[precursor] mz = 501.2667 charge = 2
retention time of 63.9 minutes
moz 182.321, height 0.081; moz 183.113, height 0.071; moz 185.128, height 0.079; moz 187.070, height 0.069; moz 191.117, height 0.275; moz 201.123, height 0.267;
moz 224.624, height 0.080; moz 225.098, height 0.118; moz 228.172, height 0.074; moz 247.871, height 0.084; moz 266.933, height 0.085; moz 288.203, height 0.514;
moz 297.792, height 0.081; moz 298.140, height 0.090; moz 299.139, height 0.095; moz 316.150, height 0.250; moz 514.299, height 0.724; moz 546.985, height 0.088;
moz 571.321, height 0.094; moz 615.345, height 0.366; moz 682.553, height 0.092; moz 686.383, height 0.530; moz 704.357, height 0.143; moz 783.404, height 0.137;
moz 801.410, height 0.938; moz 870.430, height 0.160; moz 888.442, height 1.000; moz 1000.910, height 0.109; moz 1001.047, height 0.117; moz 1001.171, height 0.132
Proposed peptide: LSDATPELR
Confidence: very strong
PTMs: none
Elemental formula: C42H72N12O16
Calculated mass: 1000.5189 Da
Precursor error: -0.1 ppm
Bonds covered: 6 of 8
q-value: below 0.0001
Protein's organism: Chlorobaculum tepidum
Precursor neutral mass: 1000.519 Da
Ion assignments:
ion	m/z
b2-H2O	183.113
internal DA	187.070
b2	201.123
y2	288.203
b3-H2O	298.140
b3	316.150
y4	514.299
y5	615.345
y6	686.383
y7-H2O	783.404
y7	801.410
y8-H2O	870.430
y8	888.442

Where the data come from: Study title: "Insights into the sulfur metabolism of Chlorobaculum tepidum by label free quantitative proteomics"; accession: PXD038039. The biological source of the sample is Chlorobaculum tepidum TLS. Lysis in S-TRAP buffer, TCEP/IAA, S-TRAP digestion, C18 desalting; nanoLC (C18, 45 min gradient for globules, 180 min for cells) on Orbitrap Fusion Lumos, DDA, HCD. Sample conditions: material: whole cell lysate; time: 20 hours post incubation. The sample was digested using trypsin. MS2 fragmentation method: HCD.